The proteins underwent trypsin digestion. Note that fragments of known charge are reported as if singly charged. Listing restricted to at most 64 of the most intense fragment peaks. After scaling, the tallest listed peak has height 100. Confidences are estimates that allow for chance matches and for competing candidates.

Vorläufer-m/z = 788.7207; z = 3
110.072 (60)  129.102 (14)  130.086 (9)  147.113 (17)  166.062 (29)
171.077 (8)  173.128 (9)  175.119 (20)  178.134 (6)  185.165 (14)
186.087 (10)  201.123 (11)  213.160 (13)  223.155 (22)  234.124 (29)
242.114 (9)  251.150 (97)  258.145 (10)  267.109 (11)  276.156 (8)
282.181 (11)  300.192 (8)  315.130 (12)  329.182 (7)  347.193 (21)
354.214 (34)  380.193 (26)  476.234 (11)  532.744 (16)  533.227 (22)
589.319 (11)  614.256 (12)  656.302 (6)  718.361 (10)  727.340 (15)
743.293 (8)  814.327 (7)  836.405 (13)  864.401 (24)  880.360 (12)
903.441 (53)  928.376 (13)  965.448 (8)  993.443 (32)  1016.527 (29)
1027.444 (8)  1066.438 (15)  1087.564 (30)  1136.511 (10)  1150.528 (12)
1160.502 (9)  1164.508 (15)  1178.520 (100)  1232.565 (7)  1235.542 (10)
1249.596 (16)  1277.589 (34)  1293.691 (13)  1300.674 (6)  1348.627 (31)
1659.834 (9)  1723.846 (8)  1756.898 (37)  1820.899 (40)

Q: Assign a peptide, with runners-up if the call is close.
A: LHEFEAHEANVAIGQELEAEK
Certainty: 99%
Competing matches: none

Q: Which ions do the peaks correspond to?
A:
b10 1178.520
b2 251.150
immonium H 110.072
y8 903.441
b11 1277.589
b8 993.443
b12 1348.627
y10 1087.564
y9 1016.527
b3 380.193
b7 864.401
a2 223.155
y3 347.193
y1 147.113
a11 1249.596
b9^2+ 532.744
b6 727.340
y1-18 129.102
a7 836.405
int(EAN) 315.130
a10 1150.528
y5 589.319
y4 476.234
int(HE) 267.109
int(AN) 186.087
y6 718.361
y2-18 258.145
y1-17 130.086
b10-18 1160.502
a8 965.448
y2 276.156
y3-18 329.182
y12 1300.674
b5 656.302

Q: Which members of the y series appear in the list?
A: y1, y2, y3, y4, y5, y6, y8, y9, y10 and y12.

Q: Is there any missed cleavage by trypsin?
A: None present.

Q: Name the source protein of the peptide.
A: SFRICE_018160 (SFRICE_018160, A0A2H1VR70, Spodoptera frugiperda), residues 232 to 252 (shared; other genes: 1).